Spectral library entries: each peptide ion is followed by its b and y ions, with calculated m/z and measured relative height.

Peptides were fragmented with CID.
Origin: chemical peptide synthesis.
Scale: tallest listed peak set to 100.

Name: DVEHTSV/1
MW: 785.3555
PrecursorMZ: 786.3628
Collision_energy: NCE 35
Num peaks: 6
443.225 20 y4
481.204 38 b4
572.267 11 y5
582.252 100 b5
669.284 39 b6
671.336 6 y6

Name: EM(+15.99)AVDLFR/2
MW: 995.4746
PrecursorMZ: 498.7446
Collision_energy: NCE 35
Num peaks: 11
175.119 6 y1
277.085 3 b2
322.187 29 y2
348.122 1 b3
434.223 1 y7^2
435.271 18 y3
447.191 2 b4
550.298 100 y4
562.218 1 b5
649.367 14 y5
720.404 23 y6

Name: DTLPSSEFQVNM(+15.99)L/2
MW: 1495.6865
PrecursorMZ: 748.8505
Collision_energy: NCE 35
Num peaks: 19
279.137 9 y2
330.166 7 b3
393.180 44 y3
427.219 3 b4
492.249 19 y4
514.251 6 b5
601.283 19 b6
620.307 30 y5
730.325 100 b7
767.376 28 y6
877.394 26 b8
896.418 14 y7
983.450 9 y8
1005.452 27 b9
1070.482 3 y9
1104.521 71 b10
1167.535 50 y10
1218.564 11 b11
1365.599 1 b12

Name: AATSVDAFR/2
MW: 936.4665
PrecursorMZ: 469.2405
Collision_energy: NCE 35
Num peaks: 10
244.129 29 b3
322.187 14 y2
398.203 86 y7^2
430.230 57 b5
508.251 100 y4
545.257 43 b6
607.320 43 y5
616.294 29 b7
694.352 43 y6
795.400 57 y7

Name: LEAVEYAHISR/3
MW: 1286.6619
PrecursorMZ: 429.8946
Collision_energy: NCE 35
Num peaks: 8
243.134 13 b2
314.171 2 b3
373.701 2 y6^2
375.235 1 y3
438.222 2 y7^2
487.756 10 y8^2
523.275 100 y9^2
587.796 13 y10^2

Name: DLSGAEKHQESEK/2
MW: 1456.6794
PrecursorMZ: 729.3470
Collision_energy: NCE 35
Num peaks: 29
229.118 7 b2
276.155 3 y2
316.150 1 b3
351.177 3 b7^2
363.187 40 y3
373.172 3 b4
443.225 11 y7^2
444.209 8 b5
492.230 14 y4
543.265 6 y9^2
571.775 27 y10^2
573.251 29 b6
591.773 8 b11^2
615.291 72 y11^2
620.289 38 y5
656.294 12 b12^2
671.833 89 y12^2
701.346 23 b7
757.348 100 y6
838.405 7 b8
885.442 47 y7
966.464 10 b9
1014.485 32 y8
1085.522 5 y9
1095.506 45 b10
1142.544 11 y10
1182.539 18 b11
1229.576 4 y11
1311.581 7 b12

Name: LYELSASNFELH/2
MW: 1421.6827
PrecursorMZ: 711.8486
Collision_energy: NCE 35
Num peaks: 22
269.161 3 y2
277.155 23 b2
398.203 9 y3
406.197 37 b3
452.712 2 y8^2
519.281 22 b4
545.272 15 y4
573.775 10 y10^2
606.313 13 b5
655.307 8 y11^2
659.315 37 y5
677.350 21 b6
746.347 75 y6
764.383 5 b7
817.384 58 y7
878.425 4 b8
904.416 100 y8
1017.500 43 y9
1025.494 6 b9
1146.543 36 y10
1154.536 3 b10
1267.620 3 b11

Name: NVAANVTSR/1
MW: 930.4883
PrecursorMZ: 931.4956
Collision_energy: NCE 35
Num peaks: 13
262.151 3 y2
285.156 27 b3
356.193 35 b4
363.199 24 y3
462.267 35 y4
470.236 45 b5
569.304 100 b6
576.310 26 y5
647.347 36 y6
670.352 20 b7
718.384 36 y7
757.384 6 b8
817.453 24 y8

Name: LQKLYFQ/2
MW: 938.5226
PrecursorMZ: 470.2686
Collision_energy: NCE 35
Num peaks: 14
147.076 10 y1
242.150 36 b2
294.145 31 y2
349.697 1 y5^2
370.245 6 b3
397.234 7 b6^2
413.727 9 y6^2
457.208 13 y3
483.329 11 b4
570.292 11 y4
646.392 23 b5
698.387 100 y5
793.461 30 b6
826.446 12 y6